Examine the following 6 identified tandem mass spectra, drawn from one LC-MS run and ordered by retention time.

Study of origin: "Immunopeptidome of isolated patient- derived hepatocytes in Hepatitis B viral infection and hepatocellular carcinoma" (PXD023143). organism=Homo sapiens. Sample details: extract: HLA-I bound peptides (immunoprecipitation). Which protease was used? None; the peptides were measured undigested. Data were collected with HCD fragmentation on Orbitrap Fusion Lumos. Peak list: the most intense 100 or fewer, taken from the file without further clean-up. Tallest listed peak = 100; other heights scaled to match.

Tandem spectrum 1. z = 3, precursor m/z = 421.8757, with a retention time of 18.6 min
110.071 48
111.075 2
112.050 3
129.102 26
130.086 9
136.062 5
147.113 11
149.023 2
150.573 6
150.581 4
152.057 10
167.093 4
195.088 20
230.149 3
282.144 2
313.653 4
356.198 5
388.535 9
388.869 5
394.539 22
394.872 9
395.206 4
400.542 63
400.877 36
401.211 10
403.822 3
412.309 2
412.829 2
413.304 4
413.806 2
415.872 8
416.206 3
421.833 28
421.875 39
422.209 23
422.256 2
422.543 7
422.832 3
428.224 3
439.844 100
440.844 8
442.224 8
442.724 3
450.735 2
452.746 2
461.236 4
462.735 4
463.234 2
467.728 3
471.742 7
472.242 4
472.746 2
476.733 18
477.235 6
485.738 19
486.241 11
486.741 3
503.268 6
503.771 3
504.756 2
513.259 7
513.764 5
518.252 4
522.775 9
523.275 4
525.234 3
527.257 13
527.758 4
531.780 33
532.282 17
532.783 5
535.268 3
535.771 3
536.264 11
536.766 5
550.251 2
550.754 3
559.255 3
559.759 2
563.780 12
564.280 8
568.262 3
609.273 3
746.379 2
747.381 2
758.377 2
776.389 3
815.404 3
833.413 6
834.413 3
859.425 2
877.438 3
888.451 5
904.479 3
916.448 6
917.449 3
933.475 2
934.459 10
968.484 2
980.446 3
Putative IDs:
1) HGTSSRIGSSM(+15.99)K [0.99]
Calculated mass: 1262.6037 Da
Share of listed intensity explained: 56%
Protein's organism: Homo sapiens
Interpreted peaks: 400.542 = precursor-CH4SO+++; 110.071 = H immonium; 421.875 = precursor+++; 400.877 = precursor-CH4SO+++ M+1; 531.780 = y11-CH4SO++; 129.102 = y1-H2O; 422.209 = precursor+++ M+1; 195.088 = b2; 485.738 = b10++; 476.733 = b10-H2O++; 532.282 = y11-CH4SO++ M+1; 563.780 = y11++; 147.113 = y1; 486.241 = b10++ M+1; 401.211 = precursor-CH4SO+++ M+2; 130.086 = y1-NH3; 415.872 = precursor-H2O+++; 442.224 = b9++; 564.280 = y11++ M+1; 422.543 = precursor+++ M+2; 503.268 = y10-CH4SO++; 477.235 = b10-H2O++ M+1; 532.783 = y11-CH4SO++ M+2; 167.093 = a2; 461.236 = y5-CH4SO; 313.653 = b6++; 442.724 = b9++ M+1; 550.754 = b11-H2O++ M+1; 535.771 = y10++ M+1; 416.206 = precursor-H2O+++ M+1; 230.149 = y2-CH4SO; 535.268 = y10++; 525.234 = y5; 559.255 = b11++; 609.273 = b6-NH3; 503.771 = y10-CH4SO++ M+1; 904.479 = y9-CH4SO; 486.741 = b10++ M+2; 559.759 = b11++ M+1; 550.251 = b11-H2O++; 968.484 = y9; 111.075 = H immonium M+1

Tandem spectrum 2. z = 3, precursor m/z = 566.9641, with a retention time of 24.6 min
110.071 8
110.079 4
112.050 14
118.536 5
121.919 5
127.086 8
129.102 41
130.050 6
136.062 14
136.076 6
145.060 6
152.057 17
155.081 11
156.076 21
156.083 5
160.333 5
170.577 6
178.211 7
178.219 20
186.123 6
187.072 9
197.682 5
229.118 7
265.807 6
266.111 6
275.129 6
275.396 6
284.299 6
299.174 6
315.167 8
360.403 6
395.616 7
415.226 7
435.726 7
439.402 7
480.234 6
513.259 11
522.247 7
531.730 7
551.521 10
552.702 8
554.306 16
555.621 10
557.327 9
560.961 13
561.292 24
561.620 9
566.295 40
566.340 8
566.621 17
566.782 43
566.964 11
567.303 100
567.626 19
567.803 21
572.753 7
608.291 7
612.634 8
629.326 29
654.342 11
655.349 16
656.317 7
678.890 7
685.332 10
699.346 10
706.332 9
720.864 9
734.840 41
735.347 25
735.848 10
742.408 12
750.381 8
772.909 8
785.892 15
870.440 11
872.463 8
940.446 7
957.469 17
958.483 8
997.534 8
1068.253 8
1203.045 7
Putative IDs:
1) KATAEQISSQTGNKVH [0.99]
Calculated mass: 1697.8697 Da
Share of listed intensity explained: 23%
Protein's organism: Homo sapiens
Interpreted peaks: 629.326 = b6; 561.292 = precursor-NH3+++; 156.076 = y1; 957.469 = y9; 554.306 = y5; 655.349 = y6; 785.892 = y15++; 560.961 = precursor-H2O+++; 742.408 = b7; 566.964 = precursor+++; 870.440 = y8; 750.381 = y14++; 315.167 = b6++; 110.071 = H immonium; 940.446 = y9-NH3; 435.726 = y8++; 415.226 = b8++

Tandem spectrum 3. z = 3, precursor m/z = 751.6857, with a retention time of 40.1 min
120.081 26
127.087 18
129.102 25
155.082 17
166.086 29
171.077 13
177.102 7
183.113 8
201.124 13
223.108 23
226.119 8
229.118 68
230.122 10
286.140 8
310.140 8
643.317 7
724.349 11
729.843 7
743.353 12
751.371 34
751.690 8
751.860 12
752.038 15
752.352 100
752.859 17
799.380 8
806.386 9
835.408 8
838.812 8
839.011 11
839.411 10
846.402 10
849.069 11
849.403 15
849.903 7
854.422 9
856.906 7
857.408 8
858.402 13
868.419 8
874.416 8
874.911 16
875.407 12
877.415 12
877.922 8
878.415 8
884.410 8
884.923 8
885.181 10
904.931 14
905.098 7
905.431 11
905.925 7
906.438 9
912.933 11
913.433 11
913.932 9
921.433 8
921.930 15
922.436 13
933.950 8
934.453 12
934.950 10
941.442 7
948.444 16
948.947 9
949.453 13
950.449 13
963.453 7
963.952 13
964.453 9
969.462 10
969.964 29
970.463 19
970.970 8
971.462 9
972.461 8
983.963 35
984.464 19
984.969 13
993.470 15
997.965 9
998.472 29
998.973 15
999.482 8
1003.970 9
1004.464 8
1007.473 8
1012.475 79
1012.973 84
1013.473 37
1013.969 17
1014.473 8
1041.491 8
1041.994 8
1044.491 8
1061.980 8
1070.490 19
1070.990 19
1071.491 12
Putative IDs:
1) IDSEGGVSANHTSRATSTATSGF [0.99]
Calculated mass: 2252.0305 Da
Share of listed intensity explained: 30%
Protein's organism: Homo sapiens
Interpreted peaks: 229.118 = b2; 998.472 = y10; 166.086 = y1; 120.081 = F immonium; 223.108 = y2; 1070.490 = y22++; 1070.990 = y22++ M+1; 921.930 = b19++; 904.931 = y19++; 963.952 = b20-NH3++; 201.124 = a2; 922.436 = b19++ M+1; 877.415 = b18-H2O++; 1071.491 = y22++ M+2; 905.431 = y19++ M+1; 912.933 = b19-H2O++; 913.433 = b19-H2O++ M+1; 969.462 = y20++; 230.122 = b2 M+1; 839.411 = y17-NH3++; 964.453 = b20-NH3++ M+1; 913.932 = b19-H2O++ M+2; 1003.970 = y21-H2O++; 1004.464 = y21-H2O++ M+1; 1061.980 = y22-NH3++; 877.922 = b18-H2O++ M+1; 999.482 = y10 M+1; 310.140 = y3; 1044.491 = b22++; 751.690 = precursor+++; 963.453 = b20-H2O++; 905.925 = y19++ M+2

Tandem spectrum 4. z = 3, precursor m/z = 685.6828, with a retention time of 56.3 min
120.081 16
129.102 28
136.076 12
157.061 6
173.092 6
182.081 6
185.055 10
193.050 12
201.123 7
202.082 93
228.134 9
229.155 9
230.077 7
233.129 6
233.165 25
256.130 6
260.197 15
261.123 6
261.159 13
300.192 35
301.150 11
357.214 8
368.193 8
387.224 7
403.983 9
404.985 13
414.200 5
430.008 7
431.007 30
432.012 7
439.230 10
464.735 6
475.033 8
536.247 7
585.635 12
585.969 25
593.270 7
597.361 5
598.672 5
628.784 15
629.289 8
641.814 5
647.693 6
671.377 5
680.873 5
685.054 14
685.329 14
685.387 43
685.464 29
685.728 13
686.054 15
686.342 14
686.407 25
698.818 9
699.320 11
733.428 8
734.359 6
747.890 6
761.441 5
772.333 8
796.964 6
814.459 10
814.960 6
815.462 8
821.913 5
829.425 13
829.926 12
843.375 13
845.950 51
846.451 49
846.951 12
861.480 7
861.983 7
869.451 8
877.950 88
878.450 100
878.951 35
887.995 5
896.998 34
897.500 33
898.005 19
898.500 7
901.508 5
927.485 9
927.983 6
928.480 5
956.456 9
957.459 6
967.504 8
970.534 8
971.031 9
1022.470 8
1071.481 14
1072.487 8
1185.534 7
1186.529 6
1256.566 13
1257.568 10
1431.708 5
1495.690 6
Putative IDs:
1) SNVPYVM(+15.99)NRGSTPYGGVKL [0.90]
Calculated mass: 2054.0255 Da
Share of listed intensity explained: 38%
Protein's organism: Homo sapiens
Interpreted peaks: 878.450 = y16++ M+1; 202.082 = b2; 877.950 = y16++; 845.950 = y16-CH4SO++; 846.451 = y16-CH4SO++ M+1; 878.951 = y16++ M+2; 260.197 = y2; 829.425 = y15++; 136.076 = Y immonium; 829.926 = y15++ M+1; 585.635 = y16+++; 846.951 = y16-CH4SO++ M+2; 301.150 = b3; 185.055 = b2-NH3; 927.485 = y17++; 733.428 = y7; 927.983 = y17++ M+1; 747.890 = y14++; 928.480 = y17++ M+2

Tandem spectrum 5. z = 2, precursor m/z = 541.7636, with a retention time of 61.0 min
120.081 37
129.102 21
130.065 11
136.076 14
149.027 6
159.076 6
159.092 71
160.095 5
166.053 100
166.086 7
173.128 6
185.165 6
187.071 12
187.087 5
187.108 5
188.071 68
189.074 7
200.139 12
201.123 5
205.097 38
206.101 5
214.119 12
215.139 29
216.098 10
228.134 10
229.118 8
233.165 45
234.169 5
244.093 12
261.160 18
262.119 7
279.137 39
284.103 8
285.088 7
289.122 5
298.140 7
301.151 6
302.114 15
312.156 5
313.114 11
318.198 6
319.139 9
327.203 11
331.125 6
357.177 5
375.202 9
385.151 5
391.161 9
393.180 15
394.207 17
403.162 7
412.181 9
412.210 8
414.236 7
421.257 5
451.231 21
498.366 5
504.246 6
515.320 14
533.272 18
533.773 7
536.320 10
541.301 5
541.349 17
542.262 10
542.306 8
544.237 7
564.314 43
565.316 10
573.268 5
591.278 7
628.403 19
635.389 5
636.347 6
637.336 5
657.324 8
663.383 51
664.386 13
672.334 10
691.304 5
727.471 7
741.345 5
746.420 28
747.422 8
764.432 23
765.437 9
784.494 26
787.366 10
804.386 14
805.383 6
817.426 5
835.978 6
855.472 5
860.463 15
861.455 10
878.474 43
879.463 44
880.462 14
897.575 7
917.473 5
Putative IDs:
1) IFNESVNIM(+15.99) [0.99]
Calculated mass: 1081.5114 Da
Share of listed intensity explained: 28%
Interpreted peaks: 166.053 = y1; 233.165 = a2; 279.137 = y2; 120.081 = F immonium; 215.139 = y2-CH4SO; 261.160 = b2; 393.180 = y3; 804.386 = b7; 327.203 = internal VNI; 313.114 = internal NES-H2O; 672.334 = b6-H2O; 787.366 = b7-NH3; 391.161 = internal FNE; 375.202 = b3; 414.236 = internal SVNI; 591.278 = b5; 301.151 = internal SVN; 805.383 = b7 M+1; 331.125 = internal NES; 504.246 = b4; 573.268 = b5-H2O; 234.169 = a2 M+1; 917.473 = b8
Probably mixed in: IEHGIITNW/2 at m/z 541.79, with 205.097 = y1; 319.139 = y2; 533.272 = y4; 663.383 = b6; 764.432 = b7; 878.474 = b8

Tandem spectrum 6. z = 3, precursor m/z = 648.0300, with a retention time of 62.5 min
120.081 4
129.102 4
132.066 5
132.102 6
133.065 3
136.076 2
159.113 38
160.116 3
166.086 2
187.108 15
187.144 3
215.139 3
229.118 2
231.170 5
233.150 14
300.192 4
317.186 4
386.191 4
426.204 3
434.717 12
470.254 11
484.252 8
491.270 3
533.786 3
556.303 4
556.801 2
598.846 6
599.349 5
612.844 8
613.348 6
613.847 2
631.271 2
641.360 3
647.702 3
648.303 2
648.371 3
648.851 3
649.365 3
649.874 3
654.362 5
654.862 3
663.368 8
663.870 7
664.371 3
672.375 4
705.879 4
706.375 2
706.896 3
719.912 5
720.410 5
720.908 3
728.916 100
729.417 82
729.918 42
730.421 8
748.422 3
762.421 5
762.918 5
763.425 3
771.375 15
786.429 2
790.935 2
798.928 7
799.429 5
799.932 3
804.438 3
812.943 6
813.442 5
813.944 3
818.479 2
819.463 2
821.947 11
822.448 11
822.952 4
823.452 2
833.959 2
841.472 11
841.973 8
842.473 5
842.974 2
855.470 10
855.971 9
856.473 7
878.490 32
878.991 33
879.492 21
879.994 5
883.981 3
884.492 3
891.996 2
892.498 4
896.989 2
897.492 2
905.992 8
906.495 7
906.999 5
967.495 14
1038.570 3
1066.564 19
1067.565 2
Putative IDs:
1) SVIADPRGNTLGRGTTITL [0.99]
Calculated mass: 1941.0643 Da
Share of listed intensity explained: 65%
Protein's organism: Homo sapiens
Interpreted peaks: 728.916 = y14++; 729.417 = y14++ M+1; 729.918 = y14++ M+2; 159.113 = a2; 878.991 = y17++ M+1; 878.490 = y17++; 879.492 = y17++ M+2; 187.108 = b2; 233.150 = y2; 822.448 = y16++ M+1; 821.947 = y16++; 855.470 = b17++; 855.971 = b17++ M+1; 730.421 = y14++ M+3; 905.992 = b18++; 856.473 = b17++ M+2; 798.928 = b16++; 906.495 = b18++ M+1; 812.943 = y16-H2O++; 132.102 = y1; 719.912 = y14-H2O++; 799.429 = b16++ M+1; 720.410 = y14-H2O++ M+1; 813.442 = y16-H2O++ M+1; 879.994 = y17++ M+3; 906.999 = b18++ M+2; 822.952 = y16++ M+2; 300.192 = b3; 799.932 = b16++ M+2; 160.116 = a2 M+1; 720.908 = y14-H2O++ M+2; 215.139 = y2-H2O; 813.944 = y16-H2O++ M+2; 896.989 = b18-H2O++; 897.492 = b18-H2O++ M+1; 786.429 = y15++; 818.479 = y8; 823.452 = y16++ M+3